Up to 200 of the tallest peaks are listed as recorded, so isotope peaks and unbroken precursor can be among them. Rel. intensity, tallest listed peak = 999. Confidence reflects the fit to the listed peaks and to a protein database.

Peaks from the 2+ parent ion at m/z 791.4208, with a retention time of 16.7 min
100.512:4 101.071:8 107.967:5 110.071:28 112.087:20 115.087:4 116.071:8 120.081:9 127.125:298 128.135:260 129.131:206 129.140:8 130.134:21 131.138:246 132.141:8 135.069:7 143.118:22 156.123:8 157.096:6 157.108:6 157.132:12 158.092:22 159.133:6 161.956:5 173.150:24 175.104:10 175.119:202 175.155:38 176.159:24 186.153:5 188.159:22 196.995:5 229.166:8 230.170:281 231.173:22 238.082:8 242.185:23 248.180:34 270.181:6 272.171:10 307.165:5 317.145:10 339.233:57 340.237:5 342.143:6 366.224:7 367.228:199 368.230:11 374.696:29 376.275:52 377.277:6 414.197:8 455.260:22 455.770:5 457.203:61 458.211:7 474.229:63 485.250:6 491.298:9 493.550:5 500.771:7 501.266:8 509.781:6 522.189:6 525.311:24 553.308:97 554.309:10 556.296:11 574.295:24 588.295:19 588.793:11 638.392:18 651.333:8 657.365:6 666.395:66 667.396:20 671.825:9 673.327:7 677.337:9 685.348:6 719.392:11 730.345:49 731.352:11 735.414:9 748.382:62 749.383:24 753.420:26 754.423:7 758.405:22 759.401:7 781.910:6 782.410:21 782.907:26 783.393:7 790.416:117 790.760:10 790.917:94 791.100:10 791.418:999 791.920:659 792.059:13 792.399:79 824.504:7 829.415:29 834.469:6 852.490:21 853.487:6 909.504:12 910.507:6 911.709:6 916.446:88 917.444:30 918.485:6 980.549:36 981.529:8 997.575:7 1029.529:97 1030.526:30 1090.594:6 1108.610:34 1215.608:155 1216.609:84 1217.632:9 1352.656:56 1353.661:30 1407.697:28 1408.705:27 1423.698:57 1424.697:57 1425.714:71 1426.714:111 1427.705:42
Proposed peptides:
#1 [+229.1629]-HWLSVGAQPSDR (confidence 99%)
Modifications: a TMT 6/10/11-plex tag on the N-terminus
Calculated mass: 1580.8262 Da
Explained intensity: 75%
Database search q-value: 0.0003
Species: Qipengyuania flava
Residues the ladder does not order: P9-D11
Ion assignments:
- precursor++, 791.42
- precursor++ iso1, 791.92
- reporter, 127.13
- tag ion, 230.17
- reporter, 128.14
- reporter, 131.14
- reporter, 129.13
- y1, 175.12
- b1, 367.23
- y11, 1215.61
- b2, 553.31
- y10, 1029.53
- y9, 916.45
- y11 iso1, 1216.61
- b3, 666.40
- y4, 474.23
- y4-NH3, 457.20
- a1, 339.23
- y7, 730.35
- b7, 980.55
- b8, 1108.61
- y10 iso1, 1030.53
- y9 iso1, 917.44
- y8, 829.42
- immonium H, 110.07
- precursor-NH3++, 782.91
- b4, 753.42
- a2, 525.31
- tag ion iso1, 231.17
- y1-NH3, 158.09
- b6++, 455.26
- b5, 852.49
- reporter, 130.13
- precursor-H2O++, 782.41
- immonium R-NH3, 112.09
- b3 iso1, 667.40
- a3, 638.39
- b6, 909.50
- y7 iso1, 731.35
- b1 iso1, 368.23
- b2 iso1, 554.31
- b4-H2O, 735.41
- reporter, 129.14
- reporter iso1, 132.14
- immonium Q, 101.07
- y6, 673.33
- y4-NH3 iso1, 458.21
- b4 iso1, 754.42
- b6 iso1, 910.51
- b8-H2O, 1090.59
- b5 iso1, 853.49
- y1-H2O, 157.11
- internal VG, 157.10
- a1 iso1, 340.24

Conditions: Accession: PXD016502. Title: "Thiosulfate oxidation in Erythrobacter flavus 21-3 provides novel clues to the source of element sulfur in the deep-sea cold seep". organism=Qipengyuania flava. The proteins underwent trypsin digestion. MS/MS on Q Exactive Plus, fragmentation by HCD.